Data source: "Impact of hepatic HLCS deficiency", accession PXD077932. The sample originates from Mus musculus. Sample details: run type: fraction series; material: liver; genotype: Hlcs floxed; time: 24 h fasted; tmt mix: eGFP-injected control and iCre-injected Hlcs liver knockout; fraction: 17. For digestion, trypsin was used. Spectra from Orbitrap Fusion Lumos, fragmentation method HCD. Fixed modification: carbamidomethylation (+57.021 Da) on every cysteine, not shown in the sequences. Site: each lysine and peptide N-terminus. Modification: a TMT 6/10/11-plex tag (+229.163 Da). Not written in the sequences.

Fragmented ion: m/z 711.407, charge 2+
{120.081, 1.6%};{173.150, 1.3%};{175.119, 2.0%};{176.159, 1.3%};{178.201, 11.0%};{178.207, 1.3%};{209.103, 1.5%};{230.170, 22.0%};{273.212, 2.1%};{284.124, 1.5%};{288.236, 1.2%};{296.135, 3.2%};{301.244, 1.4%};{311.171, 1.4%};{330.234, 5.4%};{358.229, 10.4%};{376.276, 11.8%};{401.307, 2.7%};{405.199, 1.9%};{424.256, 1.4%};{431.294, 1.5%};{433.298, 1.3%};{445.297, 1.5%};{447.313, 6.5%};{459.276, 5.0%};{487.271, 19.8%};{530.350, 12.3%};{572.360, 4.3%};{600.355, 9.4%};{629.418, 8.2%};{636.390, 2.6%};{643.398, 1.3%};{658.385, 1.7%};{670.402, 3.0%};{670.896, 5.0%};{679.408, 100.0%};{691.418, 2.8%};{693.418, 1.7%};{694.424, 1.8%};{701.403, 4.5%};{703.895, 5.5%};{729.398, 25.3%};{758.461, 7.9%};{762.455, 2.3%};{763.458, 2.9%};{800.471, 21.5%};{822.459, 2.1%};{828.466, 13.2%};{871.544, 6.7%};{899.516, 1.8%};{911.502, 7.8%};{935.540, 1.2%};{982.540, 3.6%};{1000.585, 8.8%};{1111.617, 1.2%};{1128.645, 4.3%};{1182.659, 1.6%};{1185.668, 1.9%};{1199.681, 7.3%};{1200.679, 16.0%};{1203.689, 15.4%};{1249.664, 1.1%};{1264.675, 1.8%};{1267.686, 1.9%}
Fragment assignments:
ion	m/z
precursor-CH4SO++	679.408
b4	729.398
intact tag	230.170
a5	800.471
b2	487.271
b5	828.466
y3-CH4SO	530.350
y1	376.276
b1	358.229
b3	600.355
y7-CH4SO	1000.585
y4-CH4SO	629.418
y5-CH4SO	758.461
b6-CH4SO	911.502
y6-CH4SO	871.544
y2	447.313
a1	330.234
a2	459.276
a4	701.403
a3	572.360
b7-CH4SO	982.540
y5	822.459
y4	693.418
y6	935.540
Sequence: QEIEVM[Oxidation]AK
Confidence in the match: secure, 99%
Modifications: oxidation on M6; Molecular formula: C56[13C]8H110N12[15N]2O19S; Monoisotopic mass: 1420.8001 Da; Intensity explained: 72%; Protein match: CAAX prenyl protease 1 homolog (Zmpste24, Q80W54)